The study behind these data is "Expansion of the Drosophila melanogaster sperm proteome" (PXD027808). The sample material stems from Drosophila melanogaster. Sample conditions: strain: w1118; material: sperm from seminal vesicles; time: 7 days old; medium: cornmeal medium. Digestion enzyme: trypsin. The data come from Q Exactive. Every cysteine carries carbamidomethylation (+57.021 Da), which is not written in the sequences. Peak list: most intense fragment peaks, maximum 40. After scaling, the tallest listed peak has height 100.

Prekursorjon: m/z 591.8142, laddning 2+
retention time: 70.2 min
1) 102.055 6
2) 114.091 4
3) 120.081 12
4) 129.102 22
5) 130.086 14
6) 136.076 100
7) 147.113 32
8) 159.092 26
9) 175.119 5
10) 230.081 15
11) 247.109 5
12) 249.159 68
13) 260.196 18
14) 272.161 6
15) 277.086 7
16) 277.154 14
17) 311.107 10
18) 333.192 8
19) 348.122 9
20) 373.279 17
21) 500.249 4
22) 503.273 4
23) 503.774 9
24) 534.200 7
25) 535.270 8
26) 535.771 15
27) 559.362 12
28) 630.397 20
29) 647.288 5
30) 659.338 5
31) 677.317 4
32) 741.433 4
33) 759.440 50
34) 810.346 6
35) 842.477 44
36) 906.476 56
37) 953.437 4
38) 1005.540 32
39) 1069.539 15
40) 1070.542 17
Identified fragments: 147.113: y1 | 260.196: y2 | 373.279: y3 | 559.362: y4 | 630.397: y5 | 759.440: y6 | 906.476: y7 | 1069.539: y8 | 535.270: y8^2 | 277.154: b2 | 810.346: b6 | 129.102: y1-18 | 130.086: y1-17 | 741.433: y6-18 | 842.477: y7-64 | 1005.540: y8-64 | 503.273: y8-64^2 | 249.159: a2 | 277.086: M[Oxidation]E internal | 311.107: YM[Oxidation] internal | 348.122: M[Oxidation]EA internal | 500.249: EAWL internal | 534.200: M[Oxidation]EAW internal | 102.055: Imm-E | 136.076: Imm-Y | 159.092: Imm-W | 1070.542: y8 13C
Suggested sequence: IYM[Oxidation]EAWLLK (prob. 99%)
PTMs: oxidation on M3; Molecular formula: C57H87N11O14S; Monoisotopic mass: 1181.6155 Da; Error: -1.4 ppm; Intensity explained: 86%; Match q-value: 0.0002; Protein: Male fertility factor kl3 (kl-3, A8Y5B7); Residues: 2379-2387; Species: Drosophila melanogaster; Observed mass: 1181.614 Da